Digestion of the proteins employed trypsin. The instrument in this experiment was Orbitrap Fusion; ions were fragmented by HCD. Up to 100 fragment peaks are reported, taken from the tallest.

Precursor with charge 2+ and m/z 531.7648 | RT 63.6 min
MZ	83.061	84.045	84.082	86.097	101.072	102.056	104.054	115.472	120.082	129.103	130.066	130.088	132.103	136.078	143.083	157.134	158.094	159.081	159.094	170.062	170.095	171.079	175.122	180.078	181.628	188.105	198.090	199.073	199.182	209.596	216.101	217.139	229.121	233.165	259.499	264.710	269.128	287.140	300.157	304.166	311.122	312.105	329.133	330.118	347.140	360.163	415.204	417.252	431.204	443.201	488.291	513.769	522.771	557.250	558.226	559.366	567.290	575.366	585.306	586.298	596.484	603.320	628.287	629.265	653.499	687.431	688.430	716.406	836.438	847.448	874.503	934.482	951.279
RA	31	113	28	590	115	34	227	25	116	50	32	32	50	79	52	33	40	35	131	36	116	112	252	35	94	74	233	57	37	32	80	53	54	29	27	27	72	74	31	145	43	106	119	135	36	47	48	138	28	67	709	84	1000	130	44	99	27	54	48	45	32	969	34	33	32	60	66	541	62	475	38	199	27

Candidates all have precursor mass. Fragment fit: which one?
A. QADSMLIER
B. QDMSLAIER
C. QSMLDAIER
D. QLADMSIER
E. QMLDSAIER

Answer: C

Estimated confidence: 99%
What each peak is:
84.05	imm E-18
86.10	imm L/I
101.07	a1
102.06	imm E
104.05	imm M
158.09	y1-17
175.12	y1
188.11	a2
198.09	b2-18
199.07	b2-17
216.10	b2
229.12	internal LD
287.14	y2-17
304.17	y2
329.13	b3-18
330.12	b3-17
347.14	b3
360.16	internal MLD
417.25	y3
431.20	internal MLDA
443.20	b4-17
488.29	y4
522.77	prec-18^2
557.25	b5-18
558.23	b5-17
585.31	y5-18
586.30	y5-17
603.32	y5
628.29	b6-18
629.27	b6-17
716.41	y6
847.45	y7
934.48	y8